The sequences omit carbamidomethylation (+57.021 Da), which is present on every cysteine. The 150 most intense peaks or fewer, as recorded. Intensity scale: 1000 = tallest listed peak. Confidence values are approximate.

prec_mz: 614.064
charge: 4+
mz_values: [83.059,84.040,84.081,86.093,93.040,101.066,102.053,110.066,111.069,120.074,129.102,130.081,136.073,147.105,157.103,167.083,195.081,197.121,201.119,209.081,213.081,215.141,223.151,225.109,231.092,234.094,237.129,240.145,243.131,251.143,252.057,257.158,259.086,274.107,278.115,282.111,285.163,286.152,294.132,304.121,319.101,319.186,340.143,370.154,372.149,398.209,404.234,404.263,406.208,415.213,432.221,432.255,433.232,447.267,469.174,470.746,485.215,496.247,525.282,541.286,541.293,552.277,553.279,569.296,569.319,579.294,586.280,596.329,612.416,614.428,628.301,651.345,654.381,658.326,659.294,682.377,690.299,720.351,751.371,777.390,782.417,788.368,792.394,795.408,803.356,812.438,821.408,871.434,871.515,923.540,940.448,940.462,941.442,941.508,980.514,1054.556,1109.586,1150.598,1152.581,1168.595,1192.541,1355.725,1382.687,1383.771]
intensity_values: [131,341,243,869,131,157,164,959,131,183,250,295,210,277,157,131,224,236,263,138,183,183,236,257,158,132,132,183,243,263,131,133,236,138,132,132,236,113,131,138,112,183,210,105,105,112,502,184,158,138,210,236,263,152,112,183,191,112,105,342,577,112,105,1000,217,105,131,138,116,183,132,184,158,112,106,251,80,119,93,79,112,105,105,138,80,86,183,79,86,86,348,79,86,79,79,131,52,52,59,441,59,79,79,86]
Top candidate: RQFHIEEIDLTHLTGSEQTAK
Certainty: good, 90%
Modified residues: none; Chemical formula: C106H169N31O36; Monoisotopic mass: 2452.2347 Da; Matched intensity: 28%; Cleavages seen: 9 of 20; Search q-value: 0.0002; Source protein: Surfactin synthase subunit 3 (srfAC, Q08787); Residues: 86-106; Measured neutral mass: 2452.227 Da; Order taken from the database: R1-Q2, F3-H4, I8-D9, L10-T11, H12-L13, G15-K21
Interpreted peaks: 84.081: K-NH3 immonium; 86.093: L/I immonium; 101.066: y2-NH3++; 102.053: E immonium; 129.102: y1-H2O; 201.119: y2-NH3; 285.163: b2; 404.234: a3; 406.208: b6++; 415.213: b3-NH3; 552.277: b4-NH3; 569.296: b4; 654.381: a5; 682.377: b5; 720.351: y7; 751.371: b12-H2O++; 821.408: y8; 940.462: b7; 1168.595: b9; 1382.687: b11

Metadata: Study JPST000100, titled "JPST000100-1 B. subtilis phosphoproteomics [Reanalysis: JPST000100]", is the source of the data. The analysed material came from Bacillus subtilis. Conditions of this sample: extract: phosphopeptide enrichment. The proteins had been digested by trypsin. Mass spectrometer used: TripleTOF 5600.